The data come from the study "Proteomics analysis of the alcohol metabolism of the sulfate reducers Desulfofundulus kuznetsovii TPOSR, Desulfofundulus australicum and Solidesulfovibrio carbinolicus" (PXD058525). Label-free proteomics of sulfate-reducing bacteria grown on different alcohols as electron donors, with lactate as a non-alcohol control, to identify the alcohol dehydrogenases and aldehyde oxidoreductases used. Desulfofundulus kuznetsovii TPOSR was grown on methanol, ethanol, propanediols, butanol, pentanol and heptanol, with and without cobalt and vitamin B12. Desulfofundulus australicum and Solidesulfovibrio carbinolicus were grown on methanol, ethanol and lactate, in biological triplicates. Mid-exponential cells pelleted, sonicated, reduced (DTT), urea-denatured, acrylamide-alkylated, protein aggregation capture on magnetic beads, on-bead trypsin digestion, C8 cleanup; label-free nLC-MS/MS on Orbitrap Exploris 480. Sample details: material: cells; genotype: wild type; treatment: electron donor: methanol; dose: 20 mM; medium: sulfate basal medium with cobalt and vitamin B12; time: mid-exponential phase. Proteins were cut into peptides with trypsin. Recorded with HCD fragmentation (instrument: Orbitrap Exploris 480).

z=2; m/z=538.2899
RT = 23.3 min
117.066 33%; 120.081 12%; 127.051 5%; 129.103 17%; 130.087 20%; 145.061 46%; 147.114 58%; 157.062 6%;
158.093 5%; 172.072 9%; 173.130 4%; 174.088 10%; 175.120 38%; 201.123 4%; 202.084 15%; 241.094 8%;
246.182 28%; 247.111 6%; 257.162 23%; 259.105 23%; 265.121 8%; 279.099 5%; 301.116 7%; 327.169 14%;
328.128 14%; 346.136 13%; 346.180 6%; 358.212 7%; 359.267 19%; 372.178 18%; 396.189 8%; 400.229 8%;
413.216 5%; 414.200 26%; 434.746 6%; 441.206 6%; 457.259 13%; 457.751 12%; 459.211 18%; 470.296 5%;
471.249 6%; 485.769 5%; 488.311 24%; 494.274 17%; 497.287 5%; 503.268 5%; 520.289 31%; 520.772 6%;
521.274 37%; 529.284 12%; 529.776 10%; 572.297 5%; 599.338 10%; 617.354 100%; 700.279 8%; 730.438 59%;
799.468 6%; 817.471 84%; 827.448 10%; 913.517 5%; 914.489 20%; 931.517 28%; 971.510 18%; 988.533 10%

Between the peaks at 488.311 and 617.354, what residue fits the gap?
Gap 129.043: glutamate (E), residue mass 129.043.

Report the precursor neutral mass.
1074.565 Da, the result of (m/z minus 1.00728) times 2.

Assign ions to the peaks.
147.114 (y1 +K), 246.182 (y2 +V), 359.267 (y3 +I), 488.311 (y4 +E), 617.354 (y5 +E), 730.438 (y6 +L), 817.471 (y7 +S), 931.517 (y8 +N), 988.533 (y9 +G), 145.061 (b2 +SG), 259.105 (b3 +N), 346.136 (b4 +S), 129.103 (y1-18), 130.087 (y1-17), 470.296 (y4-18), 599.338 (y5-18), 400.229 (y7-18(2+)), 914.489 (y8-17), 457.259 (y8-18(2+)), 457.751 (y8-17(2+)), 971.510 (y9-17), 485.769 (y9-18(2+)), 127.051 (b2-18), 241.094 (b3-18), 328.128 (b4-18), 700.279 (b7-17), 117.066 (a2), 529.284 (p-18(2+)), 529.776 (p-17(2+)), 172.072 (int GN), 173.130 (int SL-28), 174.088 (int NS-28), 201.123 (int SL), 202.084 (int NS), 372.178 (int LEE), 459.211 (int SLEE), 471.249 (int EEIV)

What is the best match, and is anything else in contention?
SGNSLEEIVK (confident)

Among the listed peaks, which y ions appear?
y1, y2, y3, y4, y5, y6, y7, y8 and y9.

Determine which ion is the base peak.
Ion y5 is the peak at m/z 617.354: the last 5 residues (EEIVK), charge 1+.